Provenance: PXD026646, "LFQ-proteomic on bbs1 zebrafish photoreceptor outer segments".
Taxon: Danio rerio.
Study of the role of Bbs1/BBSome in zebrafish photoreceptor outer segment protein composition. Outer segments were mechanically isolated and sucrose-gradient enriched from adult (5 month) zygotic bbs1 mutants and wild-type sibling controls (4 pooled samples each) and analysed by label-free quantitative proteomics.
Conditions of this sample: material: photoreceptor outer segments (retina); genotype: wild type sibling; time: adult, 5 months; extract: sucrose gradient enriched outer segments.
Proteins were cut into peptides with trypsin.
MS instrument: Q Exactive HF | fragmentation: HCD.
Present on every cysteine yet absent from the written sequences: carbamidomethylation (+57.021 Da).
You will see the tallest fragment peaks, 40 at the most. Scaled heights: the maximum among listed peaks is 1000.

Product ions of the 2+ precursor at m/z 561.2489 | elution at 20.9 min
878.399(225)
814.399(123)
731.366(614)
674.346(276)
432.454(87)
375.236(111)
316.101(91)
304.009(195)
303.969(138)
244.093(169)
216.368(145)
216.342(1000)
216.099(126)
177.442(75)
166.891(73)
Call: NEM[Oxidation]GPSDLSR
Confidence: good, 90%
Next best: none in contention
PTMs: oxidation on M3
Theoretical neutral mass: 1120.4819 Da
Error: +1.2 ppm
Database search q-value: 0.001
Source protein: Gamma-aminobutyric acid receptor subunit beta-2 (gabrb2a, A4FUK8)
Precursor neutral mass: 1120.483 Da
Order not fixed by the main ion series: N1-E2, P5-D7, L8-R10
Explained peaks: 375.236 -> y3+ | 674.346 -> y6+ | 731.366 -> y7+ | 878.399 -> y8+ | 244.093 -> b2+ | 814.399 -> y8-CH4SO+ | 216.099 -> a2+